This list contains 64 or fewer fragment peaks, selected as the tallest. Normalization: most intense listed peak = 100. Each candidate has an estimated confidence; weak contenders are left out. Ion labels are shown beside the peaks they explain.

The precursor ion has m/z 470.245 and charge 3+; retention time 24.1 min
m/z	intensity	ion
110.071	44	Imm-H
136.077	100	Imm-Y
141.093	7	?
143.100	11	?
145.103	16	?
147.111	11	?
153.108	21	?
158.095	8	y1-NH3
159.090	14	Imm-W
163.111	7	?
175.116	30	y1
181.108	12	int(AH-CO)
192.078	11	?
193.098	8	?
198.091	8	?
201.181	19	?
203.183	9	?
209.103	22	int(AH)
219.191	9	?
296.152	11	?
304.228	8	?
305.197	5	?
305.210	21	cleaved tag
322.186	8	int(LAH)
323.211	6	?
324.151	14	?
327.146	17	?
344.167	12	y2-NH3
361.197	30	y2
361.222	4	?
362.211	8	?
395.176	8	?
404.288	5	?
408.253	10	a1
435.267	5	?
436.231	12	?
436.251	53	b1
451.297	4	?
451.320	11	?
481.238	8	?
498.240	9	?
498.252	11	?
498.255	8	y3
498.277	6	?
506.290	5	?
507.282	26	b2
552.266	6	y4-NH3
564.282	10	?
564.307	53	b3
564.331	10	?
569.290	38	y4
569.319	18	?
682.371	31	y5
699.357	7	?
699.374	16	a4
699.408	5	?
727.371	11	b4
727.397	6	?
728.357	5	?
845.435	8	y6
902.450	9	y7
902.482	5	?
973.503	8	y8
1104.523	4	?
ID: (itraq8)-MAGYLAHWR (prob. 0.99)
Formula: C58[13C]7H97N18[15N]O14S
Monoisotopic mass: 1407.7388 Da
Bond coverage: 8 of 8
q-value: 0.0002

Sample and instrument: This one is from Arachis hypogaea. The digest was prepared with trypsin. Analysis was carried out on TripleTOF 5600.